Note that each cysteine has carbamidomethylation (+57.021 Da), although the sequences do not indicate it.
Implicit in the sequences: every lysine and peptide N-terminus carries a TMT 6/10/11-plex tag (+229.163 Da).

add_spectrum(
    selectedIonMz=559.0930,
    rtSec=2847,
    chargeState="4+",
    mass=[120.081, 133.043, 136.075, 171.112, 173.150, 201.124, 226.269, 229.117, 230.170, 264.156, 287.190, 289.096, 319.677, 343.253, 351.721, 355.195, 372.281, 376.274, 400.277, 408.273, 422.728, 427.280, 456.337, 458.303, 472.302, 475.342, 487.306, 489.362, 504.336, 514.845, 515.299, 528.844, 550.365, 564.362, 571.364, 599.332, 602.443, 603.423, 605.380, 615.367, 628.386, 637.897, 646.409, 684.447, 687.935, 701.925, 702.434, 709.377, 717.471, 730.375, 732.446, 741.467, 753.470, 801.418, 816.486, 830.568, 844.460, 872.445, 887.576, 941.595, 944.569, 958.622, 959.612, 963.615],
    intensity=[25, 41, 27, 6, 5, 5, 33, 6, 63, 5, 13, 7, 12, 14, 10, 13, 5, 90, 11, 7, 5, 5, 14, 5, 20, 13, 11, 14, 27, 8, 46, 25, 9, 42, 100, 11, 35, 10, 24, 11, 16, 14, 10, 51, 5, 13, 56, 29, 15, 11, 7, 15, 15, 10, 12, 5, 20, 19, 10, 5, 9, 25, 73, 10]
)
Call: VKEQLAFQVEQVK (very high)
Calculated monoisotopic mass: 2232.3450 Da
Precursor mass error: -1.0 ppm
Protein: Huntingtin-interacting protein 1-related protein (HIP1R, O75146)
Taxon: Homo sapiens
Precursor neutral mass: 2232.343 Da
Fragment assignments: y1 +K at 376.274, y2 +V at 475.342, y4 +EQ at 732.446, b3 2+ +VKE at 408.273, b4 2+ +Q at 472.302, b5 2+ +L at 528.844, b6 2+ +A at 564.362, b7 2+ +F at 637.897, b8 2+ +Q at 701.925, internal KEQ at 615.367, F immonium at 120.081, tag ion at 230.170

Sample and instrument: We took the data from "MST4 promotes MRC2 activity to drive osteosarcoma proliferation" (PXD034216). Species of origin: Homo sapiens. The sample: strain: SaOS-2; material: osteosarcoma cells; tmt mix: MST4 overexpression and empty vector control, three replicates each. The peptides result from digestion with trypsin. Fragmentation by HCD; spectra measured on Orbitrap Fusion.